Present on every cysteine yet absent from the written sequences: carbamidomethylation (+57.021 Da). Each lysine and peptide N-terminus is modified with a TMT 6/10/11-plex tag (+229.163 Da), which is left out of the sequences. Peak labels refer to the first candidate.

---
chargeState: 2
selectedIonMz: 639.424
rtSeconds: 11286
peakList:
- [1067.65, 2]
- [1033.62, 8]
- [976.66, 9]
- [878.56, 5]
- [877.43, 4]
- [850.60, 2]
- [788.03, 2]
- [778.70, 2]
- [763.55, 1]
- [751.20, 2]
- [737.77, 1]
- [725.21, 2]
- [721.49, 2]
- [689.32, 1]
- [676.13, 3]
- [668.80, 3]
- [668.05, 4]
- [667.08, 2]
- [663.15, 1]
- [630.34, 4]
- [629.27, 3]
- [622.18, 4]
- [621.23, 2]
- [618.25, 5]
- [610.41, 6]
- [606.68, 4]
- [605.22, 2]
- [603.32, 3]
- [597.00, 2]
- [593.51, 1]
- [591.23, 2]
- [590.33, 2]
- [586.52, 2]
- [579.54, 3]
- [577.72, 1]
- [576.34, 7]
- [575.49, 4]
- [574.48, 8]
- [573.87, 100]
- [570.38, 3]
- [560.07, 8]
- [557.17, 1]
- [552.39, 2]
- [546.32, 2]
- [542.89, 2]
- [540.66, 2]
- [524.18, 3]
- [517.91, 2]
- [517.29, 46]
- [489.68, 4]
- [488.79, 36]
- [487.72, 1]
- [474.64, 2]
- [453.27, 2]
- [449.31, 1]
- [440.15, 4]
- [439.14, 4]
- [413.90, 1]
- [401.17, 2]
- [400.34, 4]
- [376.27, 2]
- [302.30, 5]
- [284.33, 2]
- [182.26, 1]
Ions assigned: 302.30 is y3; 878.56 is y9; 400.34 is b2; 610.41 is b4; 877.43 is b7; 976.66 is b8; 1033.62 is b9; 284.33 is y3-H2O
Suggested sequence: GLPLGPLVGIL
Posterior probability: 0.90
Mods: only the fixed ones
Calculated monoisotopic mass: 1276.8321 Da
Bonds covered: 5 of 10
Protein's organism: Paratrimastix pyriformis
Observed mass: 1276.833 Da

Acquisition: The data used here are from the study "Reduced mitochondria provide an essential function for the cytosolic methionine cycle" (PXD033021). Organism of origin: Paratrimastix pyriformis. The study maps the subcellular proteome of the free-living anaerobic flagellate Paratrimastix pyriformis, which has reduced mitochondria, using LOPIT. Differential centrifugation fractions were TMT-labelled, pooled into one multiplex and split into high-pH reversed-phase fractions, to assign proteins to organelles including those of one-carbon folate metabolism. Sample details: material: cells; tmt channels: differential centrifugation subcellular fractions (LOPIT). Protease used: trypsin. Fragmentation: CID; instrument: Orbitrap Fusion. Fragment tolerance: 0.5 m/z.